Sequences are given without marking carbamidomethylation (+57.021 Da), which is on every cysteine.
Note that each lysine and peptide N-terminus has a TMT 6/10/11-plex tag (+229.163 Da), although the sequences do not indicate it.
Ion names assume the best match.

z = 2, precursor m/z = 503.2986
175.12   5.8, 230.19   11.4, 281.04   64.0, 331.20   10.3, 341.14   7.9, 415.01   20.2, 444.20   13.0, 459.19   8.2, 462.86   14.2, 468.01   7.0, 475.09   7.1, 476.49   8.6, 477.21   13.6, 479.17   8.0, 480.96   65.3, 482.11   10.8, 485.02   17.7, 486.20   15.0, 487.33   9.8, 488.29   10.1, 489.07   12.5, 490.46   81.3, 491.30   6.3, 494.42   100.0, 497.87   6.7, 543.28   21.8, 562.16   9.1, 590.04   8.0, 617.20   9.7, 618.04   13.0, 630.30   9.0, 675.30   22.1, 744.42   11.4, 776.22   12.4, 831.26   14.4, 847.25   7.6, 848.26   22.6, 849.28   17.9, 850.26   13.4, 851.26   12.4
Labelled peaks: 175.12 = y1, 331.20 = b1, 444.20 = b2, 494.42 = p-18^2, 543.28 = b3, 562.16 = y5, 630.30 = b4, 675.30 = y6, 744.42 = b5, 831.26 = b6
Top hit: TIVSNSR
Confidence: very high, 99%
Elemental formula: C39[13C]4H77N12[15N]O14
Monoisotopic mass: 1004.5817 Da
Mass error: +0.9 ppm
Explained intensity: 29%
Measured neutral mass: 1004.583 Da
Residues whose order the peaks leave open: none

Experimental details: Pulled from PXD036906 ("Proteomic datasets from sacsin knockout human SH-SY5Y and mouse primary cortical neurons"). organism=Mus musculus. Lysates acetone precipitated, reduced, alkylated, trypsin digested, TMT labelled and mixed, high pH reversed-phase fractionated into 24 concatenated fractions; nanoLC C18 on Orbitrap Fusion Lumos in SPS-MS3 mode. Proteins were digested with trypsin. The experiment used CID for fragmentation. Low-resolution MS/MS; allow 0.5 m/z on fragment masses.